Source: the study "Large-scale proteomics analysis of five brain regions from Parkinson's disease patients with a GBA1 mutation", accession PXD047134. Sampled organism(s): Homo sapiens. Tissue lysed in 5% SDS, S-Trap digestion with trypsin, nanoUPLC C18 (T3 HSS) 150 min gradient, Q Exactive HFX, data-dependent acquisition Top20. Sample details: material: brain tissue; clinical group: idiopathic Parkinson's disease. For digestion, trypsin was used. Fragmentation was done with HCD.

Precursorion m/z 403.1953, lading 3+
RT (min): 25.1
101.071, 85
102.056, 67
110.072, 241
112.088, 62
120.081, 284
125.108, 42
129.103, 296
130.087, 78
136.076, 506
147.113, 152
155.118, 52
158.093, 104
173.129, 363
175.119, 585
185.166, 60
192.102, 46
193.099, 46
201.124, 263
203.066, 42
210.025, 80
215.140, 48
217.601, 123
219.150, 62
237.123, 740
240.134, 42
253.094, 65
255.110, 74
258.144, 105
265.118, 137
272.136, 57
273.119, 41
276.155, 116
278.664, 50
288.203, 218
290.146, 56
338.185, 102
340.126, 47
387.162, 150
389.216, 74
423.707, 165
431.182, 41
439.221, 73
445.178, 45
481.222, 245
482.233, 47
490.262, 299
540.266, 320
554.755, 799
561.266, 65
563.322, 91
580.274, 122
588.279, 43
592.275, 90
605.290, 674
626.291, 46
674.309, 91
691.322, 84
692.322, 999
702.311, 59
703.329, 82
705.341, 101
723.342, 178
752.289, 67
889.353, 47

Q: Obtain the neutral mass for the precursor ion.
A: Mass (neutral) 1206.564 Da, computed as (m/z − 1.00728) × 3.

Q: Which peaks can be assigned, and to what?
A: y8++ at 554.755 | y1+ at 175.119 | imm(F) at 120.081 | y7++ at 481.222 | y6++ at 423.707 | y1-NH3+ at 158.093 | imm(Q) at 101.071 | imm(E) at 102.056 | y4+ at 561.266 | a2+ at 219.150 | imm(R-NH3) at 112.088

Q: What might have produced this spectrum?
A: VFDREEQER
Estimated confidence: confident, 99%
Probably mixed in: DRDYSDHPSGGSYR, charge 4, m/z 403.68; its peaks: b2+ at 272.136 | y2+ at 338.185 | b3+ at 387.162 | y6+ at 626.291 | y7+ at 723.342 | b6+ at 752.289